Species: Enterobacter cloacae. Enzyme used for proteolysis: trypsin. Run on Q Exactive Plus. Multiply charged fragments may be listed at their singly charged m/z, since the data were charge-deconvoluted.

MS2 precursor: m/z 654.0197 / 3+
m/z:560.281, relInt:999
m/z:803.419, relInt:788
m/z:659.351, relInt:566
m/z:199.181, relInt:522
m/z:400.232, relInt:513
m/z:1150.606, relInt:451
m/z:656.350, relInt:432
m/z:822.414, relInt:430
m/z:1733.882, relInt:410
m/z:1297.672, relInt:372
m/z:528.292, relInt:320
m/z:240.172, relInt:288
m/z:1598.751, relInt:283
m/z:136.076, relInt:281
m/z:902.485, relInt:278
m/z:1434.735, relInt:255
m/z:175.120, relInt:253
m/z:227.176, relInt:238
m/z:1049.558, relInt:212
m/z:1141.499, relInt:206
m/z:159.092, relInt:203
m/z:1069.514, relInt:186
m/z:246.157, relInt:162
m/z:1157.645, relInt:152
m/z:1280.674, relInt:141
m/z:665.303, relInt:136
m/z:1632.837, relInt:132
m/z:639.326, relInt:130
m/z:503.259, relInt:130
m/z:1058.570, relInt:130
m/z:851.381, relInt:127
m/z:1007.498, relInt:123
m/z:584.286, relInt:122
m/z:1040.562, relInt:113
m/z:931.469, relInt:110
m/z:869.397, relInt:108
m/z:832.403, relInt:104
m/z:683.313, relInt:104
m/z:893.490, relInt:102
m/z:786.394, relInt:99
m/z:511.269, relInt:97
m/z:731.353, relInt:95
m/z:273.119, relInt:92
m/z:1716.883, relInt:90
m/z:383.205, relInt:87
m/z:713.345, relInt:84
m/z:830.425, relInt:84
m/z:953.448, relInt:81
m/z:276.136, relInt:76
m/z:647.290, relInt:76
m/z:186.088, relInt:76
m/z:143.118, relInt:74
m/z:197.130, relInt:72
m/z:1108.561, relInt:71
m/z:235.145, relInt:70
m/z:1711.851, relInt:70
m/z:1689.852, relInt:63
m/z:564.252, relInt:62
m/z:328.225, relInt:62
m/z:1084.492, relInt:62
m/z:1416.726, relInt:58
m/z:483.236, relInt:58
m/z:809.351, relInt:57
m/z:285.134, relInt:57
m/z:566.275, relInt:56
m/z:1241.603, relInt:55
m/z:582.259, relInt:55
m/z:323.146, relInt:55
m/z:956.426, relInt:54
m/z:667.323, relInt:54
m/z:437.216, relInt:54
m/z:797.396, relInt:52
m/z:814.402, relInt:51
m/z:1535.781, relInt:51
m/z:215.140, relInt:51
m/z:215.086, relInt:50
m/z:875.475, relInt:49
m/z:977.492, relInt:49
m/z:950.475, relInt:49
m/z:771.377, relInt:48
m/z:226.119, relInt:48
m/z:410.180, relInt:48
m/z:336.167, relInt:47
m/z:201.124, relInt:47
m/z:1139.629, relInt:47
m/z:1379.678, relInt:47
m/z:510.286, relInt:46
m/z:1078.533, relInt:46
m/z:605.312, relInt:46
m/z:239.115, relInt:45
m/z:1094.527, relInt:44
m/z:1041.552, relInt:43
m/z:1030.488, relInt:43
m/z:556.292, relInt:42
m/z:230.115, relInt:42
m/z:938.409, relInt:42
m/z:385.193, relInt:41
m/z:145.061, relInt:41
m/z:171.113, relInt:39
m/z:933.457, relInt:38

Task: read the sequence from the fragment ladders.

A neutral mass of 1959.037 Da follows from the precursor at m/z 654.0197 with charge 3+.

y ions: C-terminus first, starting mass water plus a proton (19.018):
y1 175.120: +156.102 = R
y3 400.232: +225.112 = tentatively P + Q, order unknown
y4 528.292: +128.060 = Q
y5 656.350: +128.058 = Q
y6 803.419: +147.069 = F
y7 902.485: +99.066 = V
y8 1049.558: +147.073 = F
y9 1150.606: +101.048 = T
y10 1297.672: +147.066 = F
y11 1434.735: +137.063 = H
y12 1535.781: +101.046 = T
y13 1632.837: +97.056 = P
y14 1733.882: +101.045 = T
Final y -> MH+: 226.16 = a mass that would fit L/I + L/I

b ladder from the N-terminus, baseline proton = 1.007:
b2 227.176: +226.169 = a mass that would fit L/I + L/I
b3 328.225: +101.049 = T
b(n) 1058.570: +730.345 = residues not identified by this step
b(n) 1157.645: +99.075 = V

These steps get as far as (226.169 Da)TPTHFTFVFQQ(225.112 Da)R, leaving the gaps open.

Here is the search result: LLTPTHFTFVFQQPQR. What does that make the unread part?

226.169: LL, 226.168 by calculation
225.112: PQ, 225.111 by calculation
The peptide's calculated mass is 1959.037 Da.

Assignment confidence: 0.99
Peak labels:
- 175.120: y1
- 197.130: internal LT-18
- 199.181: a2
- 215.140: internal LT
- 226.119: internal QP
- 227.176: b2
- 239.115: internal TH
- 276.136: internal FQ
- 285.134: internal HF
- 328.225: b3
- 336.167: internal PTH
- 383.205: y3-17
- 400.232: y3
- 437.216: internal TPTH
- 483.236: internal PTHF
- 503.259: internal VFQQ
- 511.269: y4-17
- 528.292: y4
- 584.286: internal PTHFT
- 639.326: y5-17
- 656.350: y5
- 731.353: internal PTHFTF
- 786.394: y6-17
- 803.419: y6
- 893.490: b8-18
- 902.485: y7
- 1040.562: b9-18
- 1049.558: y8
- 1058.570: b9
- 1139.629: b10-18
- 1150.606: y9
- 1157.645: b10
- 1297.672: y10
- 1416.726: y11-18
- 1434.735: y11
- 1535.781: y12
- 1632.837: y13
- 1733.882: y14